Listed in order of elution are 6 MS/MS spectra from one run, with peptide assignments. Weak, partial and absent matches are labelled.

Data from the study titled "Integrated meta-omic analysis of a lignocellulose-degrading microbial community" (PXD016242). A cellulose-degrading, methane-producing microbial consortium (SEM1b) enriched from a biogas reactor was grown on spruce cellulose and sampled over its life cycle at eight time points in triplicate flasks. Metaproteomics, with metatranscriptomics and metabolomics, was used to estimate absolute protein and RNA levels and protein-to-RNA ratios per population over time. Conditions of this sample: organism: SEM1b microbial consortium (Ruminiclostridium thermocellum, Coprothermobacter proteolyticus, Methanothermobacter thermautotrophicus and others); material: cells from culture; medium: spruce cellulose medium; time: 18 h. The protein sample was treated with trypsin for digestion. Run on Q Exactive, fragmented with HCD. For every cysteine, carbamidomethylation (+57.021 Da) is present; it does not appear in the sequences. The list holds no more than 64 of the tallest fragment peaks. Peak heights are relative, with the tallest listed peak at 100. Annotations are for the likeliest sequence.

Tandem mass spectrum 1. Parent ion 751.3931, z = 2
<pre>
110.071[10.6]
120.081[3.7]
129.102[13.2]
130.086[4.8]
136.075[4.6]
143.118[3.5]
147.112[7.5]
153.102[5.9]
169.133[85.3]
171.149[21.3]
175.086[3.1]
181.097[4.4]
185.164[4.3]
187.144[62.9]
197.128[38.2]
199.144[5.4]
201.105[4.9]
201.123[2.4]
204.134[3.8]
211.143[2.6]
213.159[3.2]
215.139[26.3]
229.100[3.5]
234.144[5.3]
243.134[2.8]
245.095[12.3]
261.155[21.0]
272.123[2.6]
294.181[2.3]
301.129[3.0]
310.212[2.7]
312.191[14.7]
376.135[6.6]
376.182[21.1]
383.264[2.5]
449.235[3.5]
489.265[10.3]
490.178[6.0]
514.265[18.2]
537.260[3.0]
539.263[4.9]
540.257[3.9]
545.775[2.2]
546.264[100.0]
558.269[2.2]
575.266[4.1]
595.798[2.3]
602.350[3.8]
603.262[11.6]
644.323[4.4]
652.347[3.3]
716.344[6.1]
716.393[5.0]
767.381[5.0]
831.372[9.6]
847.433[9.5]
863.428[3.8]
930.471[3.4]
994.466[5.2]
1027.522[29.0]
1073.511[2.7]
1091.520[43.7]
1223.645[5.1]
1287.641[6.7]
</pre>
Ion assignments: y1 147.112; y2 204.134; y3 261.155; y4 376.182; y5 489.265; y6 602.350; y7 716.393; y8 847.433; y9 994.466; y10 1091.520; y10++ 546.264; y11++ 595.798; y12 1287.641; y12++ 644.323; b2 215.139; b3 312.191; y1-H2O 129.102; y1-NH3 130.086; y9-CH4SO 930.471; y10-CH4SO 1027.522; y10-CH4SO++ 514.265; y12-CH4SO 1223.645; b2-H2O 197.128; b3-H2O 294.181; a2 187.144; int. LP 211.143; int. PM[Oxidation] 245.095; int. LPV 310.212; int. PM[Oxidation]M 376.135; int. PM[Oxidation]MN 490.178; int. PM[Oxidation]MNI 603.262; int. PM[Oxidation]MNII 716.344
Hits:
1) TLPVPM[Oxidation]MNIIN[Deamidated]GGK: 0.60
2) TLPVPMM[Oxidation]NIIN[Deamidated]GGK: 0.35
Positional isomers that this scan does not fully resolve.
Organism: Acetivibrio thermocellus

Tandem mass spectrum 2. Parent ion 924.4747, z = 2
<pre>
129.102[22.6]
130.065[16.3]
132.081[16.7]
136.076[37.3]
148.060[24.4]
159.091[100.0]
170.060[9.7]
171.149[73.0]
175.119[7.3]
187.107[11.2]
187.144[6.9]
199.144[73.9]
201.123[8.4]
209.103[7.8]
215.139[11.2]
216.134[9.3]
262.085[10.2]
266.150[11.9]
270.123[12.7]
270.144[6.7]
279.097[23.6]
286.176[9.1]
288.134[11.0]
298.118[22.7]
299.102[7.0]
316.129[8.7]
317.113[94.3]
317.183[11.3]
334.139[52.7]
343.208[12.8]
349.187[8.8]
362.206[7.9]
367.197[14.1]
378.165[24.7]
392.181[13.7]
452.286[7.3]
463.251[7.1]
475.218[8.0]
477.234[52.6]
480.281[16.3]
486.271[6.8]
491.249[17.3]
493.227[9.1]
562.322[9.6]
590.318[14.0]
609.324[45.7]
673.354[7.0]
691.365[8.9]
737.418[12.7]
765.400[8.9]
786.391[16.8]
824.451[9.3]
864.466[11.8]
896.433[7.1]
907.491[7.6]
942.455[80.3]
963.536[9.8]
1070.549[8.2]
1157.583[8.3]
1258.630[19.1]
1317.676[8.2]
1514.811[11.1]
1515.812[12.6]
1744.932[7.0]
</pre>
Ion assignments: y1 148.060; y2 334.139; y8 942.455; y9 1070.549; y10 1157.583; y11 1258.630; b2 199.144; b3 362.206; b4 477.234; b5 590.318; b6 691.365; b14 1514.811; y2-H2O 316.129; b6-H2O 673.354; a2 171.149; a5 562.322; int. IT-CO 187.144; int. IT 215.139; int. SK 216.134; int. YD 279.097; int. TSK 317.183; int. VYD 378.165; int. YDI 392.181; int. VYDI 491.249; int. YDIT 493.227; int. PPGTIE[Methyl] 609.324; immonium Y 136.076; immonium W 159.091; b14 M+1 1515.812
Hits:
1) VVYDITSKPPGTIE[Methyl]WE: 0.80

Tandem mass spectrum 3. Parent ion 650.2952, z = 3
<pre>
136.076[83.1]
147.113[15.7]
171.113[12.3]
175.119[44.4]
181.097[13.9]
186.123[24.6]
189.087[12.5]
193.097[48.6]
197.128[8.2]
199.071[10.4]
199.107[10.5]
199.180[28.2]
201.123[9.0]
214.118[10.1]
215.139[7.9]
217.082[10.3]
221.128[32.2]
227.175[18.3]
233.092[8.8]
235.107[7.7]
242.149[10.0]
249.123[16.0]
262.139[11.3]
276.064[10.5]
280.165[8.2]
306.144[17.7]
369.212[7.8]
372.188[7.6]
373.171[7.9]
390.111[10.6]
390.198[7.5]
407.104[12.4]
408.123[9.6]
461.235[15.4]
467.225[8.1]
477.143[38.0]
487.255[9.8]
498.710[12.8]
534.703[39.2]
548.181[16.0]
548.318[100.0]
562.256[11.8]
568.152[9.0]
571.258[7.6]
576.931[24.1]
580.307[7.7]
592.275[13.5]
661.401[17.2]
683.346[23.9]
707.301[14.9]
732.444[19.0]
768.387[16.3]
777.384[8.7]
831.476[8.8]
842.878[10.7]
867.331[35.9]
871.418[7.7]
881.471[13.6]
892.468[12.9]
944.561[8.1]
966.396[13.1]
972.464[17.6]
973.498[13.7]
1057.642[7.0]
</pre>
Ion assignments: y1 175.119; y3 467.225; y4 580.307; y6 768.387; y7 881.471; y14+++ 576.931; a2 193.097; immonium Y 136.076
Hits:
1) GYPGYLYTDLSTIYER plus a potassium ion in place of a proton (+37.956 Da), site not determined: 0.40

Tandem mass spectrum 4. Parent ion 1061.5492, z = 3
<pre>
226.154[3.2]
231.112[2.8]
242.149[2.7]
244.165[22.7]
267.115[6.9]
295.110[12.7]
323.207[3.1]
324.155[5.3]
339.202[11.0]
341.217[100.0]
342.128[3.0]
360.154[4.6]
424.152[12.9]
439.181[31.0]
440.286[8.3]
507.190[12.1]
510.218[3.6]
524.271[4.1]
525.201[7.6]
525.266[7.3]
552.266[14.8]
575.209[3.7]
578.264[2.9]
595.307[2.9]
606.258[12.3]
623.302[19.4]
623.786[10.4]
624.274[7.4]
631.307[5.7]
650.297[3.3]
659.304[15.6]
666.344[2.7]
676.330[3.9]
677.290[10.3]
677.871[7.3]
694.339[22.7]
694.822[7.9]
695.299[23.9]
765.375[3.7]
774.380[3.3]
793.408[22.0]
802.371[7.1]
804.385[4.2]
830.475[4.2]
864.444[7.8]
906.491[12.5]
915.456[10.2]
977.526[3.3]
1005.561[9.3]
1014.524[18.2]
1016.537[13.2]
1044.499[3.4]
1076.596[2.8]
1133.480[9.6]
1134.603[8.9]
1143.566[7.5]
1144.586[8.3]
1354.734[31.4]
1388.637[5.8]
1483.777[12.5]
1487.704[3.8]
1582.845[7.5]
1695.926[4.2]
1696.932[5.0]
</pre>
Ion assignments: no ion series assigned
Hits: no reliable match

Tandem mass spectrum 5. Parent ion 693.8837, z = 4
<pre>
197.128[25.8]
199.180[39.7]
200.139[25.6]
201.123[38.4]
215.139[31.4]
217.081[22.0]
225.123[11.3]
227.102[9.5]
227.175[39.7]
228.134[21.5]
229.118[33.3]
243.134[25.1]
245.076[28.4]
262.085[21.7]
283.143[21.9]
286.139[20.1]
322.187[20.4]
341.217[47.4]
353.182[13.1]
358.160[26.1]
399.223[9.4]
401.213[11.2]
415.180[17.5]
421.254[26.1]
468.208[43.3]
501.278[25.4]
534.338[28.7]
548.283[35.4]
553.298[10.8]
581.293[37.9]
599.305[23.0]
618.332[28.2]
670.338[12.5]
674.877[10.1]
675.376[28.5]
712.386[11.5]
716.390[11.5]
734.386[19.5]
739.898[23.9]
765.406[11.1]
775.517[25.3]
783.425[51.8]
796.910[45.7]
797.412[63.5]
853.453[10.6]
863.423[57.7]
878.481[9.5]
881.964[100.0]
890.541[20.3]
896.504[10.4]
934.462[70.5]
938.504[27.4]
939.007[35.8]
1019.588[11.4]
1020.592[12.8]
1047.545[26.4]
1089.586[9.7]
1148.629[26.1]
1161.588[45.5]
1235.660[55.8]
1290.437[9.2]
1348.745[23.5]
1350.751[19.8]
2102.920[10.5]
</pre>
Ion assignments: y2 322.187; y3 421.254; y4 534.338; y6 775.517; y7 890.541; y8 1019.588; y9 1148.629; y10 1235.660; y10++ 618.332; y11 1348.745; y11++ 674.877; y13++ 796.910; y14++ 853.453; y15++ 881.964; y16++ 938.504; b2 243.134; b5 599.305; b6 712.386; b7 783.425; b8 896.504; b2-H2O 225.123; b3-H2O 353.182; b4-H2O 468.208; b5-H2O 581.293; b7-H2O 765.406; a2 215.139; int. II-CO 199.180; int. LS 201.123; int. SE 217.081; int. II 227.175; int. DI 229.118; int. DE 245.076; int. GLD 286.139; int. LDE 358.160; int. LGLD 399.223; int. GLDE 415.180; y11++ M+1 675.376; y13++ M+1 797.412; y16++ M+1 939.007; y8 M+1 1020.592
Hits:
1) ELQDIIAILGLDELSEEDKLIVFR isolated at M+1: 0.99
Chemical formula: C125H207N29O41; Matched intensity: 66%; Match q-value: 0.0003; Organism: Acetivibrio thermocellus

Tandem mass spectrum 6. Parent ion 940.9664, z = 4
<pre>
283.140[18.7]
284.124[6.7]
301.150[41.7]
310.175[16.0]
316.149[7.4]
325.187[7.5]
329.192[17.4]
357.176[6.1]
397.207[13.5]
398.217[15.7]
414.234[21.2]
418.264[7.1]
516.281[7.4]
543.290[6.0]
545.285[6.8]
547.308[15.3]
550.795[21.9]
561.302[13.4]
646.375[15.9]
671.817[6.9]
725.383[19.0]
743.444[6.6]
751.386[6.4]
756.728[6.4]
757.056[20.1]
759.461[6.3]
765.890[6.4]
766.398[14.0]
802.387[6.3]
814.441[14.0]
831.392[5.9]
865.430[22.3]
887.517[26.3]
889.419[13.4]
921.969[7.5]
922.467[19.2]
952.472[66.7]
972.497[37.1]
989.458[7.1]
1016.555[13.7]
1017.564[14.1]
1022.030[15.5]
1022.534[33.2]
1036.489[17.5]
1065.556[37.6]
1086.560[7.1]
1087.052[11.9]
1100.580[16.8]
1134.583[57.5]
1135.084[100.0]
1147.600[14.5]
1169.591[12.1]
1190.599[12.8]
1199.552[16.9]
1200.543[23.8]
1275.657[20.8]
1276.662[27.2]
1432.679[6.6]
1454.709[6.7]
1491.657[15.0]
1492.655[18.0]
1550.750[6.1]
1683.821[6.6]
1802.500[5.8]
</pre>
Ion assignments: y2 310.175; y8 952.472; y9 1065.556; y15 1683.821; b3 301.150; b4 414.234; b5 561.302; b8 814.441; y10-NH3 1147.600; b3-H2O 283.140; b3-NH3 284.124; b4-NH3 397.207; b5-H2O 543.290; int. VSE 316.149; int. PGVYV 516.281
Hits:
1) NSVLFPGVYVSEGAEIVDSIVMSDSVIGENTQIYK isolated at M+1: 0.90
Chemical formula: C167H263N39O57S; Matched intensity: 26%; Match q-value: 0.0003; Organism: Acetivibrio thermocellus